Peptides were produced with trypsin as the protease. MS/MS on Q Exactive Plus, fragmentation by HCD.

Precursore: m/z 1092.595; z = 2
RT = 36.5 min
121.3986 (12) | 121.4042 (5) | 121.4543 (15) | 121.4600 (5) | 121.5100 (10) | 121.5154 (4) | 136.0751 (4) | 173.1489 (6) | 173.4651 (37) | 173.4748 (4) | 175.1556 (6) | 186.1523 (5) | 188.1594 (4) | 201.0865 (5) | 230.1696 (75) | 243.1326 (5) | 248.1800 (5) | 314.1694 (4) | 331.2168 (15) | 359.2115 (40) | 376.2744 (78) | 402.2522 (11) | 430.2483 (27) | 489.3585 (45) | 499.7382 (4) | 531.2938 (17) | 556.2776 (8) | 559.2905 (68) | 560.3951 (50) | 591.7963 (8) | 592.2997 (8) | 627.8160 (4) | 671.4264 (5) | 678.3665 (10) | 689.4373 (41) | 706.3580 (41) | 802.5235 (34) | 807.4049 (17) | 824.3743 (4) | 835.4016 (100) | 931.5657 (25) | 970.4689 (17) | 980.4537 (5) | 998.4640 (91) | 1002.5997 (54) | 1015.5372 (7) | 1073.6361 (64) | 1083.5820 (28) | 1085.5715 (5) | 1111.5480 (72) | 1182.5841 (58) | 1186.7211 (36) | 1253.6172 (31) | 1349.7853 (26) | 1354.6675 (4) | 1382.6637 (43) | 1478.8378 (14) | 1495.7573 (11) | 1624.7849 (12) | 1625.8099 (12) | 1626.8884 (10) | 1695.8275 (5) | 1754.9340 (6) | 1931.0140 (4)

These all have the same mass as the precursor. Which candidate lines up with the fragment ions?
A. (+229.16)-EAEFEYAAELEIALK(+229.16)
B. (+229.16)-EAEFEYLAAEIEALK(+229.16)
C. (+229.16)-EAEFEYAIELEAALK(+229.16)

Candidate B, (+229.16)-EAEFEYLAAEIEALK(+229.16). b and y ion matches: 17 for A, 25 for B and 17 for C.

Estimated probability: 0.99
Fragment annotation:
ion	m/z
y1	376.2744
y2	489.3585
y3	560.3951
y4	689.4373
y5	802.5235
y6	931.5657
y7	1002.5997
y8	1073.6361
y9	1186.7211
y10	1349.7853
y11	1478.8378
y13	1754.9340
b1	359.2115
b2	430.2483
b3	559.2905
b4	706.3580
b5	835.4016
b6	998.4640
b7	1111.5480
b8	1182.5841
b9	1253.6172
b10	1382.6637
b11	1495.7573
b12	1624.7849
b13	1695.8275
y4-H2O	671.4264
b6-H2O	980.4537
a1	331.2168
a2	402.2522
a3	531.2938
a4	678.3665
a5	807.4049
a6	970.4689
a10	1354.6675
precursor-H2O++	1083.5820
internal-AE	201.0865
internal-EI	243.1326
internal-AEI	314.1694
Y immonium	136.0751
intact tag	230.1696